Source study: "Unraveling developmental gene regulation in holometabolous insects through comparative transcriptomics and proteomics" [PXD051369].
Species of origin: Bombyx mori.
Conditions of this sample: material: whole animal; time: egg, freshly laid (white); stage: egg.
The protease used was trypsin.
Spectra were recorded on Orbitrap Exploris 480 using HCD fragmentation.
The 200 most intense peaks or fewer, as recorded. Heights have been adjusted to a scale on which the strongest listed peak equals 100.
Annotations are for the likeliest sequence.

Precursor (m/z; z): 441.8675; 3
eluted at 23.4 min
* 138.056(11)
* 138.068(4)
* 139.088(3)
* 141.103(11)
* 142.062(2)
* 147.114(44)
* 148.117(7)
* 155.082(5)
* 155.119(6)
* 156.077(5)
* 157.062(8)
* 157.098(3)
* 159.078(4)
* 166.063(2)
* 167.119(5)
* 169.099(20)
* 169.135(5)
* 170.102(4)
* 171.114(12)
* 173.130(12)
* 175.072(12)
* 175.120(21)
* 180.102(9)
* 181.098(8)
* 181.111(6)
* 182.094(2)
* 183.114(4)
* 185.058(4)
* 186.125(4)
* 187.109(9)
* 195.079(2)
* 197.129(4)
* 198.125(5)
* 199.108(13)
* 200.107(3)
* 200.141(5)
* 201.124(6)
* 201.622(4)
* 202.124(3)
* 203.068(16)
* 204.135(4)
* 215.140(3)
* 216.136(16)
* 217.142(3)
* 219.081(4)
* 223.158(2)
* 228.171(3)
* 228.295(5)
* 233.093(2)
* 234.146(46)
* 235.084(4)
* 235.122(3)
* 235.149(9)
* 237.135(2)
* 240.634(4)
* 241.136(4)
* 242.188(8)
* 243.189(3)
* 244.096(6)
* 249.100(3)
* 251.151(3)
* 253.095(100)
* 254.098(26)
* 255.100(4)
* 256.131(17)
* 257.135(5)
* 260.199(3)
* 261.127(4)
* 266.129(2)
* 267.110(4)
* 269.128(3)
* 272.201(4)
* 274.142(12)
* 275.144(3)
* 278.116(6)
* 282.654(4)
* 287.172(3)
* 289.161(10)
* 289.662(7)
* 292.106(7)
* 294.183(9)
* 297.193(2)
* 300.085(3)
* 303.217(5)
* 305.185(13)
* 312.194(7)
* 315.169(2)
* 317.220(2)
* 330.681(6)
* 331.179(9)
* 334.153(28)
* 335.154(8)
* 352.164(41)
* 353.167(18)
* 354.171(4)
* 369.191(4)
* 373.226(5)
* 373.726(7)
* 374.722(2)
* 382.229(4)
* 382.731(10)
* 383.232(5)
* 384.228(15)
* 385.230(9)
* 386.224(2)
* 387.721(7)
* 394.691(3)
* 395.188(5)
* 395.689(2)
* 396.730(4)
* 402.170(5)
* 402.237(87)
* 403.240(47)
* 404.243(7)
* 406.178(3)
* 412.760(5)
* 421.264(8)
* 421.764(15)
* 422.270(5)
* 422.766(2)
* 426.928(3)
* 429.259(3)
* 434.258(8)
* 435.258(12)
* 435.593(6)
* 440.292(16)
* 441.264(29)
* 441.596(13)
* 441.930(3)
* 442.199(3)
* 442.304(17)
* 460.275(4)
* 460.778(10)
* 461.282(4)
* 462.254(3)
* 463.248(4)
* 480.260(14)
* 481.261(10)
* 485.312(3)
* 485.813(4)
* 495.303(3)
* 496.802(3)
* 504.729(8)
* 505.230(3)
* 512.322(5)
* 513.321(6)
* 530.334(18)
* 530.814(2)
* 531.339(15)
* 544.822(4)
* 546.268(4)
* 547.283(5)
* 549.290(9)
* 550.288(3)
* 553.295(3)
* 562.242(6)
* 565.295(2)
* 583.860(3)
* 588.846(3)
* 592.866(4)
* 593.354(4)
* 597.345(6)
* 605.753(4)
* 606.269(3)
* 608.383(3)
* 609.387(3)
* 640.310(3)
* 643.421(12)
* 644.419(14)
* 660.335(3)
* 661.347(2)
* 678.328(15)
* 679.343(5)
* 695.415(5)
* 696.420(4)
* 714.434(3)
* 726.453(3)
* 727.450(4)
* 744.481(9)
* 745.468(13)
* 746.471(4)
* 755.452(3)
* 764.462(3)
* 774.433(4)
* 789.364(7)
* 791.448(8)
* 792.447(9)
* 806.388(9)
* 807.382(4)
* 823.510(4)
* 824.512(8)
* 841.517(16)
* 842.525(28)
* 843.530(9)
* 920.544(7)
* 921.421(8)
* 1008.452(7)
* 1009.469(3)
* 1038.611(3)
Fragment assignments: y1 +R 175.12, y2 +K 303.22, y3 +M 434.26, y4 +D 549.29, y5 +E 678.33, y6 +Q 806.39, y7 +D 921.42, y8 +S 1008.45, y8(2+) 504.73, y9(2+) +D 562.24, y10(2+) +S 605.75, b2 +LS 201.12, y6-17 789.36, y6-18(2+) 394.69, y6-17(2+) 395.19, b2-18 183.11, a2 173.13, y6-17(2+)+i 395.69, y8(2+)+i 505.23, y4+i 550.29
Match: LSDSDQEDMKR - high, 90%
Error: +2.6 ppm | Protein match: Bifunctional purine biosynthesis protein ATIC (A0A8R2HNV9) | Residues: 81-91 | Taxon: Bombyx mori | Precursor neutral mass: 1322.581 Da
Likely co-fragmented peptide: HDVKPTLKPASK (3+), giving y1 147.11, y2 234.15, b2 253.10, y3 305.19, b3 352.16, y4 402.24, b4 480.26, y5 530.33, y6 643.42, b7 791.45, y8 841.52